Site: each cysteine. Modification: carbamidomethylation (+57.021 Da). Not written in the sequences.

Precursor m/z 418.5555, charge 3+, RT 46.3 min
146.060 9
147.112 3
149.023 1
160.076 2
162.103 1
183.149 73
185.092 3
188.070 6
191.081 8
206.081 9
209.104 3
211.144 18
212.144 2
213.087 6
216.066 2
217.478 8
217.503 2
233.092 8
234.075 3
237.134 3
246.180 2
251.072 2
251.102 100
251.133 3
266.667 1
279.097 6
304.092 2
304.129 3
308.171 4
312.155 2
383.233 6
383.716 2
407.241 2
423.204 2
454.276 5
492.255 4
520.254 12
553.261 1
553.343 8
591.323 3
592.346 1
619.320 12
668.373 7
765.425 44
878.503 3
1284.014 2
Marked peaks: {"147.112": "y1", "246.180": "y2", "454.276": "y4", "553.343": "y5", "668.373": "y6", "765.425": "y7", "878.503": "y8", "279.097": "b2", "251.102": "a2", "183.149": "PL-CO internal", "185.092": "PD-CO internal", "209.104": "AH internal", "211.144": "PL internal", "213.087": "PD internal", "237.134": "HV internal", "308.171": "VAH internal", "312.155": "PDV internal", "407.241": "VAHV internal", "520.254": "PDVAH internal", "619.320": "PDVAHV internal"}
Match: DYPLPDVAHVK - 0.99
Mods: none
Precursor mass error: -0.4 ppm
Intensity explained: 77%
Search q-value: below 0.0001
Source protein: Cytochrome c oxidase subunit 4 isoform 1, mitochondrial (COX4I1, P00423)
Protein's organism: Bos taurus
Observed mass: 1252.645 Da
Order taken from the database: D1-Y2, A8-H9

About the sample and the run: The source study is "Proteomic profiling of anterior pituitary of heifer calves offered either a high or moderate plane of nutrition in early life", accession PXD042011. The biological material was derived from Bos taurus. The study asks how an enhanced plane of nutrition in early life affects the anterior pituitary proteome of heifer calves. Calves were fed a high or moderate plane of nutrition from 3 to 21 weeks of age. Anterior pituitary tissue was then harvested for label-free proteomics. Conditions of this sample: material: anterior pituitary; time: 21 weeks of age. Cleaved with trypsin. The instrument in this experiment was Q Exactive HF; ions were fragmented by HCD.